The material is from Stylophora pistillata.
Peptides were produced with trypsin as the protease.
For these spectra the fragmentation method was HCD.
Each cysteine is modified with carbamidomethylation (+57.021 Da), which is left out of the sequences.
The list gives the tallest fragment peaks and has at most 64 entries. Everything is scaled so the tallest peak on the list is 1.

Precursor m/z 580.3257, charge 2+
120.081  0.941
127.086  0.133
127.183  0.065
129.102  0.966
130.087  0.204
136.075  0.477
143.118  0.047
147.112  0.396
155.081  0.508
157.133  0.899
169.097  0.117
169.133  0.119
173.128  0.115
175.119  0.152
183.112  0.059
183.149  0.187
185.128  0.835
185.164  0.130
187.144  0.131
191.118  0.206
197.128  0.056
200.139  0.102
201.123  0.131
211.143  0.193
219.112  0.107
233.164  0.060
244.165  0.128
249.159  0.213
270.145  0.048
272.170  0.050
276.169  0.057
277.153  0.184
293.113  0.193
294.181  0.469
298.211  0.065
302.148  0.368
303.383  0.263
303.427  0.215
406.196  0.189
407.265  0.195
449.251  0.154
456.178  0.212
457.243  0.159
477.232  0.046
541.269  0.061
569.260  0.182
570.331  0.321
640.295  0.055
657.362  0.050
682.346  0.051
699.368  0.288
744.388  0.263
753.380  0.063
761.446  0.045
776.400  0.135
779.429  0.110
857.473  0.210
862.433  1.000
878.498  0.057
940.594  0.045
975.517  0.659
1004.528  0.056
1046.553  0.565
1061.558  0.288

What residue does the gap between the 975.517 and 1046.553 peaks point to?
Observed 71.036, residue mass 71.037, matched to alanine (A).

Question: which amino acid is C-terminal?
Lysine (K)

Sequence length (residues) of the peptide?
The peptide is 9 residues long.

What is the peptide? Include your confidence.
IAIYEYLFK
Probability correct: 99%

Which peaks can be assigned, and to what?
147.112 is y1, 294.181 is y2, 407.265 is y3, 570.331 is y4, 699.368 is y5, 862.433 is y6, 975.517 is y7, 1046.553 is y8, 185.128 is b2, 298.211 is b3, 753.380 is b6, 129.102 is y1-H2O, 130.087 is y1-NH3, 276.169 is y2-H2O, 277.153 is y2-NH3, 682.346 is y5-NH3, 157.133 is a2, 293.113 is internal-YE, 406.196 is internal-IYE, 456.178 is internal-YEY, 477.232 is internal-AIYE, 569.260 is internal-IYEY, 120.081 is imm(F), 136.075 is imm(Y)

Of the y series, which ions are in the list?
y1, y2, y3, y4, y5, y6, y7 and y8.

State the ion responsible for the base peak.
That peak, m/z 862.433, is y6: the last 6 residues (YEYLFK), charge 1+.